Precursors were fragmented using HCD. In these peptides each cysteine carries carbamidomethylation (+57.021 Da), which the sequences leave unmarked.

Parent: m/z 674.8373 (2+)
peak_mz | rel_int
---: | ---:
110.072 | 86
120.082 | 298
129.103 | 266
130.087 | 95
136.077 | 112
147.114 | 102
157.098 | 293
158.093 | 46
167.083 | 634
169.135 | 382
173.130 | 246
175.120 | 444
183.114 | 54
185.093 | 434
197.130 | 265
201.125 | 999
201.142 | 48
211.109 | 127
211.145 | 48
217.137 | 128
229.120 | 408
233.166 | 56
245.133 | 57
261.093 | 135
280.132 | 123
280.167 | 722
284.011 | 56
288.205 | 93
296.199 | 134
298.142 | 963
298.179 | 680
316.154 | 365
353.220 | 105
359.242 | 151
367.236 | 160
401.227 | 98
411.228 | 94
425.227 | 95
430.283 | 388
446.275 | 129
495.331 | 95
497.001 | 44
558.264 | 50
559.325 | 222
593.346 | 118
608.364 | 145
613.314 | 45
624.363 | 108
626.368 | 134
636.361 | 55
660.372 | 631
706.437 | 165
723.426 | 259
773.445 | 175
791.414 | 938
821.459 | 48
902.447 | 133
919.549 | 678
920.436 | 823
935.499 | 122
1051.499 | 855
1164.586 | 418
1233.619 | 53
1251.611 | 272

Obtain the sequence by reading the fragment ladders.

Precursor m/z 674.8373 at 2+ works out to 1347.660 Da neutral mass.

y-ion series, C-terminus onward, starting at 19.018 (water plus a proton):
y1 175.120: +156.102 = R
y2 288.205: +113.085 = L/I
y3 359.242: +71.037 = A
y4 430.283: +71.041 = A
y5 559.325: +129.042 = E
y6 660.372: +101.047 = T
y7 791.414: +131.042 = M
y9 1051.499: +260.085 = a gap consistent with E + M
y10 1164.586: +113.087 = L/I
y11 1251.611: +87.025 = S
Step from the last y ion to MH+: 97.06 = P

With a proton (1.007) as the starting point, the b ladder from the N-terminus reads:
b2 185.093: +184.086 = a gap consistent with P + S
b3 298.179: +113.086 = L/I
b5 558.264: +260.085 = a gap consistent with E + M

Partial sequence: PSL[260.085]MTEAALR. L is written for L/I.

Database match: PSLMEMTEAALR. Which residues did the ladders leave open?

260.085: ME, 260.083 by calculation
Whole peptide: calculated 1347.653 Da, measured 1347.660.

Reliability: 0.99
Annotated peaks:
157.098	a2
158.093	y1-NH3
167.083	b2-H2O
173.130	internal-SL-CO
175.120	y1
183.114	internal-SL-H2O
185.093	b2
201.125	internal-SL
217.137	internal-LM-CO
245.133	internal-LM
261.093	internal-ME
280.167	b3-H2O
288.205	y2
298.179	b3
359.242	y3
430.283	y4
558.264	b5
559.325	y5
660.372	y6
791.414	y7
902.447	y8-H2O
1051.499	y9
1164.586	y10
1251.611	y11